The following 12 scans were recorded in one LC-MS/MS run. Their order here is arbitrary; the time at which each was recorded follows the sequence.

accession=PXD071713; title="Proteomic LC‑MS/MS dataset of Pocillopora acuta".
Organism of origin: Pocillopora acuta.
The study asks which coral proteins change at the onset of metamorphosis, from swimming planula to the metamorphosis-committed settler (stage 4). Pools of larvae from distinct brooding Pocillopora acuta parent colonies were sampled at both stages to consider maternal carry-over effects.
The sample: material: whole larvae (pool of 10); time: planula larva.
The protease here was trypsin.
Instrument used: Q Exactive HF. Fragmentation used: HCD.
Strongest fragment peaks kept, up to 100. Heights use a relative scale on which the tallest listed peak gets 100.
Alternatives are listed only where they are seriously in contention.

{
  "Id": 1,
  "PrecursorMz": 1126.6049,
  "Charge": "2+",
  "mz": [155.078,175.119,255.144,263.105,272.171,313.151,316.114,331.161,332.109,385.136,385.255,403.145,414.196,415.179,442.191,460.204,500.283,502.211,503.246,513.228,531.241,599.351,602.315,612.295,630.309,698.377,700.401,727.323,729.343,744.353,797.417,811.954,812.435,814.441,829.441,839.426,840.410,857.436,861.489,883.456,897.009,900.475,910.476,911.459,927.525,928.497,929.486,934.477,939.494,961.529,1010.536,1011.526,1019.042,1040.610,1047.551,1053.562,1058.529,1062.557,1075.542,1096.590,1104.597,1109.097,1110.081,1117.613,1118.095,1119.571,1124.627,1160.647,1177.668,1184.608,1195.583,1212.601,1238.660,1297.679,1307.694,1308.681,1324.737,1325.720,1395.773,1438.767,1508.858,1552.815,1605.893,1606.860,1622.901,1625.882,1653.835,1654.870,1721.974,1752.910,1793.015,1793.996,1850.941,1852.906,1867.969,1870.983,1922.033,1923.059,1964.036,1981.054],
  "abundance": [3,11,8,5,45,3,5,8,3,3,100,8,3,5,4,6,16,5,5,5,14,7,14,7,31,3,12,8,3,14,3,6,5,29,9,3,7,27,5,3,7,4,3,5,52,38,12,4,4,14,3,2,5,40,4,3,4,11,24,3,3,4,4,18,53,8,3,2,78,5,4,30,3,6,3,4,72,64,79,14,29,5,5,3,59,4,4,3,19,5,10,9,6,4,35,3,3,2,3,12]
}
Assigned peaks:
m/z 175.119: y1
m/z 255.144: y2-NH3
m/z 272.171: y2
m/z 313.151: b3-H2O
m/z 316.114: int. DEA
m/z 331.161: b3
m/z 332.109: int. SDE
m/z 385.255: y3
m/z 403.145: int. SDEA
m/z 414.196: int. EAVN
m/z 415.179: int. DEAV
m/z 442.191: b4-H2O
m/z 460.204: b4
m/z 500.283: y4
m/z 503.246: a5
m/z 513.228: b5-H2O
m/z 531.241: b5
m/z 599.351: y5
m/z 602.315: a6
m/z 612.295: b6-H2O
m/z 630.309: b6
m/z 700.401: y6
m/z 727.323: b7-NH3
m/z 744.353: b7
m/z 797.417: y7-NH3
m/z 811.954: y14²⁺
m/z 814.441: y7
m/z 829.441: a8
m/z 839.426: b8-H2O
m/z 840.410: b8-NH3
m/z 857.436: b8
m/z 861.489: y15²⁺
m/z 897.009: y16²⁺
m/z 927.525: y8
m/z 934.477: b17²⁺
m/z 961.529: y17²⁺
m/z 1010.536: y18-NH3²⁺
m/z 1019.042: y18²⁺
m/z 1040.610: y9
m/z 1047.551: a10
m/z 1053.562: y19-H2O²⁺
m/z 1062.557: y19²⁺
m/z 1075.542: b10
m/z 1118.095: p-NH3²⁺
m/z 1160.647: y10-NH3
m/z 1177.668: y10
m/z 1184.608: a11
m/z 1195.583: b11-NH3
m/z 1212.601: b11
m/z 1324.737: y11
m/z 1395.773: y12
m/z 1438.767: b13
m/z 1508.858: y13
m/z 1552.815: b14
m/z 1622.901: y14
m/z 1721.974: y15
m/z 1793.015: y16
m/z 1850.941: b17-NH3
m/z 1867.969: b17
m/z 1922.033: y17
m/z 1981.054: b18
Candidate: KSDEAVNLAFHILNTVDIPR, probability 0.99
RT (min): 44.9

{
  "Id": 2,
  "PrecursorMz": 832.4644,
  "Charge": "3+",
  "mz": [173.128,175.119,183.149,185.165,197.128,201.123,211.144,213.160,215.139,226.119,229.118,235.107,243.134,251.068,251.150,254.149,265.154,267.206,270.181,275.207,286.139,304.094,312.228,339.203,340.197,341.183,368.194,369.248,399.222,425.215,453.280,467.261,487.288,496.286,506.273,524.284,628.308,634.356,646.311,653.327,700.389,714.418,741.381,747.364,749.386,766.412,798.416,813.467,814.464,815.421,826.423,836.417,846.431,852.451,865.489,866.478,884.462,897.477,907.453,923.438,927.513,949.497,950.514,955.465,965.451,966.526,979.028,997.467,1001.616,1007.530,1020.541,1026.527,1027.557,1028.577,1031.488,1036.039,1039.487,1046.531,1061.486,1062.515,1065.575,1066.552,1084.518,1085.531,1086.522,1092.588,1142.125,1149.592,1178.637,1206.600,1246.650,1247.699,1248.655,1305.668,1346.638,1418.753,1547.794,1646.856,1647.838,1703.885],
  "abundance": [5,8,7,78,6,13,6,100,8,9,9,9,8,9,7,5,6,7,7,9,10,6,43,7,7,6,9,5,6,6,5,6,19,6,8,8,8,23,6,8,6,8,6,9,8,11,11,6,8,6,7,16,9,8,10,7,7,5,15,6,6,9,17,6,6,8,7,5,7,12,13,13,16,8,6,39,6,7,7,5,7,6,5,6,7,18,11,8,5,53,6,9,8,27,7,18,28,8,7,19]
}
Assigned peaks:
m/z 185.165: a2
m/z 197.128: int. PV
m/z 201.123: int. VE-CO
m/z 213.160: b2
m/z 215.139: int. EL-CO
m/z 229.118: int. VE
m/z 243.134: int. EL
m/z 254.149: int. GPV
m/z 270.181: int. VIG
m/z 275.207: y2
m/z 286.139: int. GVE
m/z 312.228: b3
m/z 341.183: int. PDK
m/z 369.248: int. VVIG
m/z 399.222: int. GVEL
m/z 487.288: y4
m/z 634.356: y5
m/z 749.386: y6
m/z 815.421: y15-NH3²⁺
m/z 836.417: y7
m/z 852.451: y16²⁺
m/z 907.453: y8
m/z 950.514: y18²⁺
m/z 979.028: y19²⁺
m/z 1007.530: y20²⁺
m/z 1020.541: y9
m/z 1036.039: y21²⁺
m/z 1092.588: y22²⁺
m/z 1142.125: y23²⁺
m/z 1149.592: y10
m/z 1206.600: y11
m/z 1305.668: y12
m/z 1418.753: y13
m/z 1547.794: y14
m/z 1646.856: y15
m/z 1703.885: y16
Candidate: IVVIGGGPVGVELVGELASDFPDKK, probability 0.99
RT (min): 49.8

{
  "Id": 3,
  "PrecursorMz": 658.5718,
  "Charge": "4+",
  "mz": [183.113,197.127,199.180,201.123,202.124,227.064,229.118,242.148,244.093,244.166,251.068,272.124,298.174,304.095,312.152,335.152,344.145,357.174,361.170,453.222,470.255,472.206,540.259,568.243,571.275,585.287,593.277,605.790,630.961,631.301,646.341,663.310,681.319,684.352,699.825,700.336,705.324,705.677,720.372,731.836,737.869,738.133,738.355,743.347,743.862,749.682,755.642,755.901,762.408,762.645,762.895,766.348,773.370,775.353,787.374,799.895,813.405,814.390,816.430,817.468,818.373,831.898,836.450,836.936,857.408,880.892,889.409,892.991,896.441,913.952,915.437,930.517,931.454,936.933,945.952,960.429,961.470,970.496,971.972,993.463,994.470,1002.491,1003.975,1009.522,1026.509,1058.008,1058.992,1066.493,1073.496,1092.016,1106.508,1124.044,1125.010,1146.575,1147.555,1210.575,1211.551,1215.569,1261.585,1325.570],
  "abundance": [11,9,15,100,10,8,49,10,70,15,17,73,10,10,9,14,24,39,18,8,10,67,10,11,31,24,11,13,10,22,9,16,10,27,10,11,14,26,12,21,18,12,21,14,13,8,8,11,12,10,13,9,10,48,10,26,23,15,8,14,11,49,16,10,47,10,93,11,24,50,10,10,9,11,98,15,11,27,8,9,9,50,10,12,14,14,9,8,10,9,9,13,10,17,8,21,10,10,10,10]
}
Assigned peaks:
m/z 272.124: b3
m/z 335.152: y2
m/z 344.145: int. DLD
m/z 357.174: int. LDQ
m/z 472.206: y3
m/z 571.275: y4
m/z 593.277: y14³⁺
m/z 605.790: y9²⁺
m/z 630.961: y15³⁺
m/z 631.301: y15³⁺ isotope
m/z 663.310: y10²⁺
m/z 684.352: y5
m/z 731.836: y11²⁺
m/z 749.682: y18³⁺
m/z 766.348: y12-H2O²⁺
m/z 775.353: y12²⁺
m/z 787.374: y19³⁺
m/z 799.895: y13-CH4SO²⁺
m/z 813.405: y6
m/z 831.898: y13²⁺
m/z 836.450: b8-H2O
m/z 857.408: y14-CH4SO²⁺
m/z 880.892: y14-NH3²⁺
m/z 889.409: y14²⁺
m/z 896.441: y7-CH4SO
m/z 913.952: y15-CH4SO²⁺
m/z 936.933: y15-H2O²⁺
m/z 945.952: y15²⁺
m/z 960.429: y7
m/z 970.496: y16-CH4SO²⁺
m/z 1002.491: y16²⁺
m/z 1009.522: y8-CH4SO
m/z 1058.008: y17-NH3²⁺
m/z 1124.044: y18²⁺
m/z 1146.575: y9-CH4SO
m/z 1210.575: y9
Candidate: GVDLDQLLDLSHDHLM[Oxidation]ELVHC[Carbamidomethyl]R, probability 0.99
RT (min): 42.9

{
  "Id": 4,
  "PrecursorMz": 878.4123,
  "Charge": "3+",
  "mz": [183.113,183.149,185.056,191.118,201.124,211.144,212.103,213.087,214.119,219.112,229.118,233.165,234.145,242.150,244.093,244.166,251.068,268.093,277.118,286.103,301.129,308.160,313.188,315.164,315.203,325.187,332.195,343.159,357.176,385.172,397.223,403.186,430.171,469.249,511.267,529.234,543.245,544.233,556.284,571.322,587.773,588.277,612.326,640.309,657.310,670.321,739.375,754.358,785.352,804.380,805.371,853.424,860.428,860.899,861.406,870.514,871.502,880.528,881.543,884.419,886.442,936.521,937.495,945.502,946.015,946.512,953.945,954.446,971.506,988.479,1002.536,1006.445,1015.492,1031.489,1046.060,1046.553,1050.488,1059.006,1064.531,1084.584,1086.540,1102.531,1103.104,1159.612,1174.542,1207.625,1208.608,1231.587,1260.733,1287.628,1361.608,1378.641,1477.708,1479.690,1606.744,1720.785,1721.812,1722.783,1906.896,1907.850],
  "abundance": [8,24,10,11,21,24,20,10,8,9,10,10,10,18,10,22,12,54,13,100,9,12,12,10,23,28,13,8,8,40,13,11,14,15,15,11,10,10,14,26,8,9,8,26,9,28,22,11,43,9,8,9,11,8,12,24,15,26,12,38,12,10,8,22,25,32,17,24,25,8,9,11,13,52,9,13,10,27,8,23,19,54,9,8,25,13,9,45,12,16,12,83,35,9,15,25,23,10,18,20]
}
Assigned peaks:
m/z 185.056: b2-H2O
m/z 286.103: b3-H2O
m/z 315.164: y3-NH3
m/z 325.187: int. NPI
m/z 332.195: y3
m/z 343.159: int. NEV
m/z 385.172: b4-H2O
m/z 397.223: int. PIW
m/z 403.186: b4
m/z 430.171: int. WNE
m/z 469.249: y4
m/z 511.267: int. NPIW
m/z 543.245: y10-NH3²⁺
m/z 556.284: y5
m/z 640.309: int. PIWNE
m/z 670.321: y6
m/z 739.375: int. PIWNEV
m/z 785.352: y7
m/z 860.899: y15²⁺
m/z 861.406: y15²⁺ isotope
m/z 884.419: y8
m/z 953.945: y16²⁺
m/z 954.446: y16²⁺ isotope
m/z 1031.489: y9
m/z 1050.488: y18-NH3²⁺
m/z 1059.006: y18²⁺
m/z 1102.531: y10
m/z 1231.587: y11
m/z 1361.608: y12-NH3
m/z 1378.641: y12
m/z 1477.708: y13
m/z 1606.744: y14
m/z 1720.785: y15
m/z 1906.896: y16
Candidate: DSTVNPIWNEVFEAFVDNSHGQK, probability 0.99
RT (min): 54.4

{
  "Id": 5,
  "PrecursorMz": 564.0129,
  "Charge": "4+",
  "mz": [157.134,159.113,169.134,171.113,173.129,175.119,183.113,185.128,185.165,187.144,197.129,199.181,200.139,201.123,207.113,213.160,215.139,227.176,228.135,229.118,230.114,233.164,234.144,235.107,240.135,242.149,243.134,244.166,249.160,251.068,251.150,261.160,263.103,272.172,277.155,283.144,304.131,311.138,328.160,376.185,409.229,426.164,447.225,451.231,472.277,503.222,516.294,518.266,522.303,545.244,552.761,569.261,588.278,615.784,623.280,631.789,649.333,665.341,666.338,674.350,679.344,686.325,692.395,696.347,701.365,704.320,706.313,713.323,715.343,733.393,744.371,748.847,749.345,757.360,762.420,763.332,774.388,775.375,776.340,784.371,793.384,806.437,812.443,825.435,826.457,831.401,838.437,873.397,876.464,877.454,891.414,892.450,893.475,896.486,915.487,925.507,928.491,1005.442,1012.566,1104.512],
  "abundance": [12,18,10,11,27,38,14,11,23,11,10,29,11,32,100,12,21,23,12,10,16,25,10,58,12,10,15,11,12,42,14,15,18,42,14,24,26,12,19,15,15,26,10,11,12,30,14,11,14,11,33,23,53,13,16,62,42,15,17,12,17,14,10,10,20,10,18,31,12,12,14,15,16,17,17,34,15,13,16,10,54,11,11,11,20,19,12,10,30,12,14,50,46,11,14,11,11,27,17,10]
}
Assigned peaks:
m/z 175.119: y1
m/z 272.172: y2
m/z 283.144: a2
m/z 311.138: b2
m/z 376.185: int. DFL
m/z 409.229: y3
m/z 426.164: b3
m/z 447.225: int. DFLA
m/z 503.222: y8²⁺
m/z 552.761: y9²⁺
m/z 569.261: y4
m/z 588.278: y10²⁺
m/z 623.280: y11-NH3²⁺
m/z 631.789: y11²⁺
m/z 686.325: b5
m/z 704.320: y12-H2O²⁺
m/z 706.313: y5
m/z 713.323: y12²⁺
m/z 748.847: y13²⁺
m/z 749.345: y13²⁺ isotope
m/z 757.360: b6
m/z 763.332: y6
m/z 784.371: y14²⁺
m/z 891.414: y7
m/z 1005.442: y8
m/z 1104.512: y9
Candidate: YFDFLAAYSAVNQGHC[Carbamidomethyl]HPR, probability 0.99
RT (min): 36.8

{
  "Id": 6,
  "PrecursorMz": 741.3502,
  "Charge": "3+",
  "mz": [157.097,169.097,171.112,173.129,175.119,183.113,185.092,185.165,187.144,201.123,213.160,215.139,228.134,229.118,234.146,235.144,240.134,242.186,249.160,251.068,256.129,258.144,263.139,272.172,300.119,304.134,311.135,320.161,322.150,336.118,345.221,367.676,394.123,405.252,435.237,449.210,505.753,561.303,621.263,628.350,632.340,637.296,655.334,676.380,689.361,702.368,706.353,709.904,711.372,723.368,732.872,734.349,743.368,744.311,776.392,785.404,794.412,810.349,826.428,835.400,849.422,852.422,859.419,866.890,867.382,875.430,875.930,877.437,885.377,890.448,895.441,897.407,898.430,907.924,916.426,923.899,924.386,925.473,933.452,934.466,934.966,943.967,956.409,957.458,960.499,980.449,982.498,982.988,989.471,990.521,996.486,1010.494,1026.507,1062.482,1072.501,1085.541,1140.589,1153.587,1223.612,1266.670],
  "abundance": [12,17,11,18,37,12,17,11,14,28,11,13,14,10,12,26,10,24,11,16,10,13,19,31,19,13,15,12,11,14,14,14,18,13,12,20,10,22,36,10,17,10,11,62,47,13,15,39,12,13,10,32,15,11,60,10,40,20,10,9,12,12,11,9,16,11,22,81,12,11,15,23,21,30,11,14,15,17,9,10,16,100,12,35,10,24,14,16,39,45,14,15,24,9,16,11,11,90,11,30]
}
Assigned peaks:
m/z 175.119: y1
m/z 300.119: int. PSD
m/z 322.150: int. PSH
m/z 336.118: b3
m/z 345.221: y3
m/z 435.237: int. PSHI
m/z 561.303: y5
m/z 621.263: int. PSDPSH
m/z 632.340: y6
m/z 689.361: y7
m/z 702.368: y13²⁺
m/z 776.392: y8
m/z 785.404: y15-H2O²⁺
m/z 794.412: y15²⁺
m/z 877.437: y9
m/z 895.441: y17²⁺
m/z 934.966: y18-H2O²⁺
m/z 943.967: y18²⁺
m/z 990.521: y10
m/z 1153.587: y11
m/z 1266.670: y12
Candidate: DGYPSDPSHIYLTSGASEGIR, probability 0.99
RT (min): 29.3

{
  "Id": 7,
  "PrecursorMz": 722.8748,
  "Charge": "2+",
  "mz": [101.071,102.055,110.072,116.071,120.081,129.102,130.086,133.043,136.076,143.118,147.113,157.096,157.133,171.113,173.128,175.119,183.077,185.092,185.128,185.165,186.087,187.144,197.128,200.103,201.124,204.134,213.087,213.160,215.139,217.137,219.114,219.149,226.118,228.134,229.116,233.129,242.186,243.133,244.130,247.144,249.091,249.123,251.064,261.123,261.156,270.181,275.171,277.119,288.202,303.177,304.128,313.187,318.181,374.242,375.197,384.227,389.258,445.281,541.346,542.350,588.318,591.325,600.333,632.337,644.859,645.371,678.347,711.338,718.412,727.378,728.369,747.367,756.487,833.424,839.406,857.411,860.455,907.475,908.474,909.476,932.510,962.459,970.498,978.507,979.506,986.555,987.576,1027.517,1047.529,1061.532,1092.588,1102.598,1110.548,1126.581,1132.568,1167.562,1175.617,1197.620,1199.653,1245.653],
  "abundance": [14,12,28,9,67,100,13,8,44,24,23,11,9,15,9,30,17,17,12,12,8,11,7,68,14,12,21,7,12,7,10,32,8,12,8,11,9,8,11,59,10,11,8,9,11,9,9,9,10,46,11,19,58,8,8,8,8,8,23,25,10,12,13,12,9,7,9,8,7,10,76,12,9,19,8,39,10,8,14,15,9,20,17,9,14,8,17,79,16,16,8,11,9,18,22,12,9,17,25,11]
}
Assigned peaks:
m/z 101.071: imm(Q)
m/z 102.055: imm(E)
m/z 129.102: y1-H2O
m/z 130.086: y1-NH3
m/z 133.043: imm(C(cam))
m/z 147.113: y1
m/z 183.077: b2-NH3
m/z 200.103: b2
m/z 244.130: y2-NH3
m/z 261.156: y2
m/z 313.187: b3
m/z 374.242: y3
m/z 384.227: b4
m/z 445.281: y4
m/z 678.347: y12-H2O²⁺
m/z 833.424: y7
m/z 962.459: y8
m/z 1061.532: y9
m/z 1132.568: y10
m/z 1167.562: b11-NH3
m/z 1245.653: y11
Candidate: AQIAVEC[Carbamidomethyl]LDALNK, probability 0.99
RT (min): 31.3

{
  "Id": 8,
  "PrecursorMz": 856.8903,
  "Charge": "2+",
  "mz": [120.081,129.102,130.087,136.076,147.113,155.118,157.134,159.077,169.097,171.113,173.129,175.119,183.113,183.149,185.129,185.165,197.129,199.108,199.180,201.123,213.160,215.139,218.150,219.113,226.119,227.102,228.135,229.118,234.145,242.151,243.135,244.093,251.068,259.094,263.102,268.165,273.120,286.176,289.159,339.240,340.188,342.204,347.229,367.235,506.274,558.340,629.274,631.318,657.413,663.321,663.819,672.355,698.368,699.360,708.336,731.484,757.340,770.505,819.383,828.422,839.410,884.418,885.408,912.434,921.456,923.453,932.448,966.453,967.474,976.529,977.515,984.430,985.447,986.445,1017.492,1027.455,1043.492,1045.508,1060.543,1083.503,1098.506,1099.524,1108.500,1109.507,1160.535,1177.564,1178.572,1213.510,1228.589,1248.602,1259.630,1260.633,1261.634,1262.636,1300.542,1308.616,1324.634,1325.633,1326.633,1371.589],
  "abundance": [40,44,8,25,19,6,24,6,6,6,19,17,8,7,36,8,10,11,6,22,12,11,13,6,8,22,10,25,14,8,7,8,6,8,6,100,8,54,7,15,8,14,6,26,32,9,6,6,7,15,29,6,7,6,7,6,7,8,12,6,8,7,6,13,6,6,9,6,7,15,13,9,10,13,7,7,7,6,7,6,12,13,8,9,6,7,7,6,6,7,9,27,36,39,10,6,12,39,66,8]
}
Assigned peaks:
m/z 120.081: imm(F)
m/z 136.076: imm(Y)
m/z 175.119: y1
m/z 201.123: a2
m/z 229.118: b2
m/z 342.204: b3
m/z 506.274: y4
m/z 708.336: y6
m/z 912.434: y8
m/z 1027.455: y9
m/z 1098.506: y10
m/z 1213.510: y11
m/z 1300.542: y12
m/z 1371.589: y13
Candidate: DLLASDADGFSDPYAR, probability 0.99
RT (min): 34.6

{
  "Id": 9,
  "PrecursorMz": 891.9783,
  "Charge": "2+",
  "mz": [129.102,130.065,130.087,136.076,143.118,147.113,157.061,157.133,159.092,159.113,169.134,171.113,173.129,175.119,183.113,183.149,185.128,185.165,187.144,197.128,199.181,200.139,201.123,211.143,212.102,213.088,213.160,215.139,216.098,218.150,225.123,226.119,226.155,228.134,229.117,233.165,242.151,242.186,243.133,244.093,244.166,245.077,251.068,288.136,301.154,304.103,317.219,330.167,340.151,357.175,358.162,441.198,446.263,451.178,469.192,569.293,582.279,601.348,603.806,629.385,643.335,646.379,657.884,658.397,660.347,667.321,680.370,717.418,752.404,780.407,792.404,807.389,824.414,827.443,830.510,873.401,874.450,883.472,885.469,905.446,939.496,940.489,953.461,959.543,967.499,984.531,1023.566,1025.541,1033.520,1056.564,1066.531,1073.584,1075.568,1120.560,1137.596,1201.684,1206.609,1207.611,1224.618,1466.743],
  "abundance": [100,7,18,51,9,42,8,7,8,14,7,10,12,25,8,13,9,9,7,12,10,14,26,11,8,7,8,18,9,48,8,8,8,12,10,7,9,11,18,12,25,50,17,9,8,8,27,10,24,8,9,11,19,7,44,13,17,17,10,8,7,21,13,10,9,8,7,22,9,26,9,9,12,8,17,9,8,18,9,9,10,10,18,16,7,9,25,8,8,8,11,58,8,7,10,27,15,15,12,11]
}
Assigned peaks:
m/z 129.102: y1-H2O
m/z 130.087: y1-NH3
m/z 143.118: int. VA-CO
m/z 147.113: y1
m/z 157.133: int. LA-CO
m/z 171.113: int. VA
m/z 185.128: int. LA
m/z 197.128: a2
m/z 200.139: y2-H2O
m/z 201.123: y2-NH3
m/z 215.139: int. EL-CO
m/z 216.098: int. NE-CO
m/z 218.150: y2
m/z 225.123: b2
m/z 229.117: int. LD
m/z 242.186: int. LK
m/z 243.133: int. EL
m/z 244.093: int. NE
m/z 245.077: int. DE
m/z 317.219: y3
m/z 330.167: int. SLE
m/z 340.151: b3
m/z 358.162: int. LDE
m/z 441.198: a4
m/z 446.263: y4
m/z 451.178: b4-H2O
m/z 469.192: b4
m/z 569.293: b10²⁺
m/z 582.279: b5
m/z 601.348: y11²⁺
m/z 603.806: b11-H2O²⁺
m/z 646.379: y6
m/z 657.884: y12²⁺
m/z 660.347: b12-H2O²⁺
m/z 717.418: y7
m/z 807.389: b7-NH3
m/z 824.414: b7
m/z 827.443: y15-H2O²⁺
m/z 830.510: y8
m/z 883.472: p-NH3²⁺
m/z 953.461: b8
m/z 959.543: y9
m/z 1056.564: y10-NH3
m/z 1066.531: b9
m/z 1073.584: y10
m/z 1120.560: b10-NH3
m/z 1137.596: b10
m/z 1201.684: y11
m/z 1206.609: b11-H2O
m/z 1207.611: b11-H2O isotope
m/z 1224.618: b11
m/z 1466.743: b13
Candidate: [Gln->pyro-Glu]-QLDELKNELASLEVAK, probability 0.99
RT (min): 47.5

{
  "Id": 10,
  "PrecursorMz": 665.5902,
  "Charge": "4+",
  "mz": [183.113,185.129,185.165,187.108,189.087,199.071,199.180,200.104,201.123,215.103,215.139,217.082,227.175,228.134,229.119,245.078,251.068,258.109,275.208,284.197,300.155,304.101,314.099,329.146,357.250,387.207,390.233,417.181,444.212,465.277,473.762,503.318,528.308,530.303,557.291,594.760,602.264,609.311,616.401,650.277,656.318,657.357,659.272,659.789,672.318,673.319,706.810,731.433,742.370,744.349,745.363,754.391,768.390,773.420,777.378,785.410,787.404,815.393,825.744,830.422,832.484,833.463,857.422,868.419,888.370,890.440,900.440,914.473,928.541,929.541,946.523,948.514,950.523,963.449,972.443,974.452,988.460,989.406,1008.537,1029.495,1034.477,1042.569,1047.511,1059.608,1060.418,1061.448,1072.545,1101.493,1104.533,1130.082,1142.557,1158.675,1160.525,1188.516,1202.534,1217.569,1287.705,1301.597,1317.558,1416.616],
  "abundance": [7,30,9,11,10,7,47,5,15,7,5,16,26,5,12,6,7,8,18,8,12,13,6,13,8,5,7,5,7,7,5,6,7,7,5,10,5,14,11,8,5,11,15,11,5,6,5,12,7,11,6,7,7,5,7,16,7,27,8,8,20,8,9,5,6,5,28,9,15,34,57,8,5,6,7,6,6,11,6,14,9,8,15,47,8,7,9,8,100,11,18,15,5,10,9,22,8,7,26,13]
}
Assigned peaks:
m/z 185.129: b2
m/z 187.108: y3-NH3²⁺
m/z 275.208: y2
m/z 300.155: b3
m/z 329.146: int. AQE
m/z 390.233: y3
m/z 444.212: int. INTD
m/z 473.762: y8²⁺
m/z 503.318: y4
m/z 530.303: y9²⁺
m/z 616.401: y5
m/z 731.433: y6
m/z 787.404: y21³⁺
m/z 825.744: y22³⁺
m/z 832.484: y7
m/z 857.422: b16²⁺
m/z 946.523: y8
m/z 950.523: y17²⁺
m/z 1042.569: y9-NH3
m/z 1059.608: y9
m/z 1072.545: y19²⁺
m/z 1130.082: y20²⁺
m/z 1158.675: y10
m/z 1287.705: y11
Candidate: ALDTDEDGRVTAQEVINTDLLDKK, probability 0.99
RT (min): 32.7

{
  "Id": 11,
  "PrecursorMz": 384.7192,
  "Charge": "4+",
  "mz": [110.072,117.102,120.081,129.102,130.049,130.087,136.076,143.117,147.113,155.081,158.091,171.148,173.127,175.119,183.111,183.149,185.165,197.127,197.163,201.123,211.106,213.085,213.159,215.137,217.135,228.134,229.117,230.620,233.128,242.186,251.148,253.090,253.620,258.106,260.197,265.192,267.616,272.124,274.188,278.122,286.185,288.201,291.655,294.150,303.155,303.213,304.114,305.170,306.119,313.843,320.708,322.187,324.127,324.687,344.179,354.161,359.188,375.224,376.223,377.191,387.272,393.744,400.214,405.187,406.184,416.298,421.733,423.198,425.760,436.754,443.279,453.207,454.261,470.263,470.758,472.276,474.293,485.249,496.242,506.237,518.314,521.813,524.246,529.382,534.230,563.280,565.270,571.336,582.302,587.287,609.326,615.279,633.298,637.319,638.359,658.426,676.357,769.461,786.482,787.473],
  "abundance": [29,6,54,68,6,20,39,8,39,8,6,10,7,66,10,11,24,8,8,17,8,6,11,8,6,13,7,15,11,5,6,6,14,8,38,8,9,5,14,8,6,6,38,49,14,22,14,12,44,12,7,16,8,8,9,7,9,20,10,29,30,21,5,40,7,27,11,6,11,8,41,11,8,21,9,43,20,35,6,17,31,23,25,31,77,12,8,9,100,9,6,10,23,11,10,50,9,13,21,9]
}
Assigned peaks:
m/z 110.072: imm(H)
m/z 158.091: y1-NH3
m/z 175.119: y1
m/z 265.192: y4²⁺
m/z 267.616: b5-H2O²⁺
m/z 286.185: y2-NH3
m/z 303.213: y2
m/z 306.119: b3-H2O
m/z 320.708: y5-H2O²⁺
m/z 324.127: b3
m/z 393.744: y6²⁺
m/z 405.187: b4-H2O
m/z 416.298: y3
m/z 423.198: b4
m/z 443.279: y7²⁺
m/z 470.263: int. VQEL
m/z 529.382: y4
m/z 534.230: b5-H2O
m/z 633.298: b6-H2O
m/z 658.426: y5
m/z 769.461: y6-NH3
m/z 786.482: y6
Candidate: EGHVEVVQELLKR, probability 0.99
RT (min): 28.7

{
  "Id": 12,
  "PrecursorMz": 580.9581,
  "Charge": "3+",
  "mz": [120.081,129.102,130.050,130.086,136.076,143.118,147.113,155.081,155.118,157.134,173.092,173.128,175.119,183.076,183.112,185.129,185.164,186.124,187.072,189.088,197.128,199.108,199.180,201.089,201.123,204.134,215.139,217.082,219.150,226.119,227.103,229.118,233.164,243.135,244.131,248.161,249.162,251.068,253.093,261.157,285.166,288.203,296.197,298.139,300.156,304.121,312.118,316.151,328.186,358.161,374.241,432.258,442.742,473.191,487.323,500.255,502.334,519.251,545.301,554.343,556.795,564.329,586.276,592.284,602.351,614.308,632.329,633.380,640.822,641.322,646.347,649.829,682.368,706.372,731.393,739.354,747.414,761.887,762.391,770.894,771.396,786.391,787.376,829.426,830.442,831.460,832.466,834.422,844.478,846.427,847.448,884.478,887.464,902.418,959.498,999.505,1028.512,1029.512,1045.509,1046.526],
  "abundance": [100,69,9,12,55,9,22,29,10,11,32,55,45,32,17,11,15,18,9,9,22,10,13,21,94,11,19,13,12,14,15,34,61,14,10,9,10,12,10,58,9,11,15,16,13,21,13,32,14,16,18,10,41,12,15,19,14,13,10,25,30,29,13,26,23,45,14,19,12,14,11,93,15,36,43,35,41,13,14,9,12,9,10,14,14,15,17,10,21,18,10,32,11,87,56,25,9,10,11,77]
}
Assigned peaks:
m/z 173.092: a2
m/z 175.119: y1
m/z 183.076: b2-H2O
m/z 201.089: b2
m/z 288.203: y2
m/z 300.156: int. IAD
m/z 312.118: b3-H2O
m/z 442.742: y7²⁺
m/z 500.255: y8²⁺
m/z 502.334: y4
m/z 556.795: y9²⁺
m/z 614.308: y10²⁺
m/z 633.380: y5
m/z 640.822: y11-H2O²⁺
m/z 641.322: y11-NH3²⁺
m/z 649.829: y11²⁺
m/z 706.372: y12²⁺
m/z 747.414: y6
m/z 761.887: y13-H2O²⁺
m/z 762.391: y13-H2O²⁺ isotope
m/z 770.894: y13²⁺
m/z 771.396: y13²⁺ isotope
m/z 884.478: y7
m/z 999.505: y8
Candidate: EAEIADLDHNMTLLR, probability 0.99
Probable second peptide in the scan: LSDLEDLINK (2+), giving y1 147.113, b2 201.123, y2 261.157, b3 316.151, y3 374.241, y4 487.323, y5 602.351, y6 731.393, b7 786.391, y7 844.478, y8 959.498
RT (min): 34.3